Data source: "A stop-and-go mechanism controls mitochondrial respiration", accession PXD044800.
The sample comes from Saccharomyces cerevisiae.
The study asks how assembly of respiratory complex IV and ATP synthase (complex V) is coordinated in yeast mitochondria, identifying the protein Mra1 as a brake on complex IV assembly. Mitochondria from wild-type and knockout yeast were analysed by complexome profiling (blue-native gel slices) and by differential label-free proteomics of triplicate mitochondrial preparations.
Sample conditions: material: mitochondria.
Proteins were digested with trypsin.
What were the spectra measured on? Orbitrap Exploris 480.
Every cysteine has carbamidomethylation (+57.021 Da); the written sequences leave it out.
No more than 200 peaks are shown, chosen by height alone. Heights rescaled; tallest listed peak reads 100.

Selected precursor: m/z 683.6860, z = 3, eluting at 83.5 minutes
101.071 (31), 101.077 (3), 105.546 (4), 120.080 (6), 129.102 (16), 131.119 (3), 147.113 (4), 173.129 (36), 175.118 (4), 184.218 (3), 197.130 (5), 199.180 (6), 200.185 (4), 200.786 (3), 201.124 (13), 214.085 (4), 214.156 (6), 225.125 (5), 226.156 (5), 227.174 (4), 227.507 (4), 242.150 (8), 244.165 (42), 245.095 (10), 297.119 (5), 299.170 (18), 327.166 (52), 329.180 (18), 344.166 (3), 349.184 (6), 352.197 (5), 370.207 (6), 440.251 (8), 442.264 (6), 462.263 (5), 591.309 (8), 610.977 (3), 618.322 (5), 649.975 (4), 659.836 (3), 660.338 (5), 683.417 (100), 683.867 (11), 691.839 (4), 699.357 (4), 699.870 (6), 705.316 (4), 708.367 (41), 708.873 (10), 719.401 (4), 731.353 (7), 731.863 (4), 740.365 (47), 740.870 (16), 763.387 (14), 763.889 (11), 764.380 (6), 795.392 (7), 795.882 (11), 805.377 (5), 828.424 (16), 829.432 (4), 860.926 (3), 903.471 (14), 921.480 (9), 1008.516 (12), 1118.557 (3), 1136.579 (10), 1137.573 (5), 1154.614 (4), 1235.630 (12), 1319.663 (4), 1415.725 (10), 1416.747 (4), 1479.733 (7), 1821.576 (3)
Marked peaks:
| m/z | ion |
|---|---|
| 101.071 | immonium Q |
| 173.129 | a2 |
| 175.118 | y1 |
| 201.124 | b2 |
| 329.180 | b3 |
| 344.166 | int PM(+15.99)V |
| 349.184 | y3 |
| 370.207 | int QLQ |
| 442.264 | b4 |
| 462.263 | y4 |
| 591.309 | y5 |
| 618.322 | y10++ |
| 659.836 | y11-CH4SO++ |
| 660.338 | y11-CH4SO++ isotope |
| 691.839 | y11++ |
| 708.367 | y12-CH4SO++ |
| 708.873 | y12-CH4SO++ isotope |
| 719.401 | y6 |
| 731.353 | y12-H2O++ |
| 740.365 | y12++ |
| 740.870 | y12++ isotope |
| 795.392 | y13-H2O++ |
| 795.882 | y13-NH3++ |
| 860.926 | y14++ |
| 903.471 | y7-H2O |
| 921.480 | y7 |
| 1008.516 | y8 |
| 1118.557 | y9-H2O |
| 1136.579 | y9 |
| 1137.573 | y9 isotope |
| 1235.630 | y10 |
| 1415.725 | y12-CH4SO |
| 1479.733 | y12 |
Candidates, best first:
1) SLQLQPM(+15.99)VQSW(+15.99)KEISSR (confidence 90%)
Mods: oxidation on M7 and oxidation on W11; Molecular formula: C88H145N25O29S; Calculated mass: 2048.0361 Da; Share of listed intensity explained: 46%; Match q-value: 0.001; Protein match: MIOREX complex component 9 (MRX9, Q07349); Position in protein: 202-218